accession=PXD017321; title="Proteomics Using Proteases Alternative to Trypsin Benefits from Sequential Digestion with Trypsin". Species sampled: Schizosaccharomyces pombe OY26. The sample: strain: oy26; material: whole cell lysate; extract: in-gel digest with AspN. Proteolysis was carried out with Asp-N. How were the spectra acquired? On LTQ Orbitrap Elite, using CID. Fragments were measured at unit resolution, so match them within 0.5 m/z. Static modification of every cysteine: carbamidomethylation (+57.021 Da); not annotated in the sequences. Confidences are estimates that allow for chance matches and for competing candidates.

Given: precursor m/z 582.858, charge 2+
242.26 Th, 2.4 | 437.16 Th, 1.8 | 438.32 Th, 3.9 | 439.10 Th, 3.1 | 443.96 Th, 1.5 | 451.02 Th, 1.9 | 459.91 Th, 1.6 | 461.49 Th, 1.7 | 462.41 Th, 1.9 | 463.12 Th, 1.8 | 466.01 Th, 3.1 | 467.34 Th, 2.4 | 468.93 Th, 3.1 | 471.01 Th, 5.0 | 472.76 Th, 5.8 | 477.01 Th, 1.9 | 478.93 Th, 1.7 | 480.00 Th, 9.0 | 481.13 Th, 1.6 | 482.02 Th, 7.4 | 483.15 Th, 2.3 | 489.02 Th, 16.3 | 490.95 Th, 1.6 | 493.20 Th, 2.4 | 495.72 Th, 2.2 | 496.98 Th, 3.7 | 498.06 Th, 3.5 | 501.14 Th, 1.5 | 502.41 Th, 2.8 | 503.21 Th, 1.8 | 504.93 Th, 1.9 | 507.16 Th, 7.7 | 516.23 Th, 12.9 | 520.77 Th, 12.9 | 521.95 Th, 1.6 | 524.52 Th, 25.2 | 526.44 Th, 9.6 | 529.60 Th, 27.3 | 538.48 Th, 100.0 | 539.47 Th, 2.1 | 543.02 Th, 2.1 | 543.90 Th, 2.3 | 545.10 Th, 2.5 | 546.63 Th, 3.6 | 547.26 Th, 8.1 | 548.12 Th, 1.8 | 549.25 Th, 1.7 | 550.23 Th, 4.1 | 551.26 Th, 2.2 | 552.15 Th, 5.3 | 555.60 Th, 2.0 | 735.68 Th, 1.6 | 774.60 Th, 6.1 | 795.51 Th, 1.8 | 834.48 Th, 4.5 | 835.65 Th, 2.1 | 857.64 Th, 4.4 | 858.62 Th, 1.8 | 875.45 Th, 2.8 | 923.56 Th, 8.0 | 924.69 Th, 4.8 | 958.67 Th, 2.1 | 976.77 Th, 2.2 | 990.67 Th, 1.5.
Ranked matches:
1. IKKRTFTTVA - very high, 99%
Modifications: none | Bonds covered: 5 of 9 | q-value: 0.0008 | Source protein: Ribosome-associated molecular chaperone sks2 (sks2, Q10284) | Residues: 426-435 | Organism: Schizosaccharomyces pombe | Order not fixed by the main ion series: I1-K2, K3-R4, V9-A10
Annotated peaks: b2 242.26, b8-H2O++ 480.00, b8++ 489.02, b4 526.44, b9-H2O++ 529.60, y5 538.48, y5 M+1 539.47, b6 774.60, b7-H2O 857.64, y8 923.56, y8 M+1 924.69, b8-H2O 958.67, b8 976.77